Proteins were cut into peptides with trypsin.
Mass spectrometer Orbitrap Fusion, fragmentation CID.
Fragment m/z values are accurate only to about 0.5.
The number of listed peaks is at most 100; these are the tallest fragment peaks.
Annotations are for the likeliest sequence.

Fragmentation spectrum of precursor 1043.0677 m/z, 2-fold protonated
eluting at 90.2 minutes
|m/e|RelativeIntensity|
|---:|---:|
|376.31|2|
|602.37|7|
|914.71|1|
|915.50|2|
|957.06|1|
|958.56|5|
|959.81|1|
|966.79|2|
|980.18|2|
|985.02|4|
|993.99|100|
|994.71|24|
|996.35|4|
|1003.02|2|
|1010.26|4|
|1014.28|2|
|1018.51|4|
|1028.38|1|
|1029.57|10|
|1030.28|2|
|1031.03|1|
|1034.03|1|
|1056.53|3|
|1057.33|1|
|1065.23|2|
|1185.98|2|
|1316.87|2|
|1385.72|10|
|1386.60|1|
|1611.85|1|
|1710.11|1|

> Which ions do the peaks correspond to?
376.31 [y1 +K(tmt)], 602.37 [y3 +PE], 1056.53 [y7], 1029.57 [b5], 1316.87 [b8 +GVM], 958.56 [y7-H3PO4], 1385.72 [b9-H3PO4], 1611.85 [b11-H3PO4], 993.99 [parent-H3PO4^2], 1057.33 [y7 M+1], 1386.60 [b9-H3PO4 M+1]

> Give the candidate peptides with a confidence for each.
(tmt)-VVK(tmt)EDGVMS(ph)PEK(tmt) (0.99)

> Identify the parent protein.
Reticulon-4 (Rtn4, Q99P72), residues 336 to 347.

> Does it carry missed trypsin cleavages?
missed=1; after K3.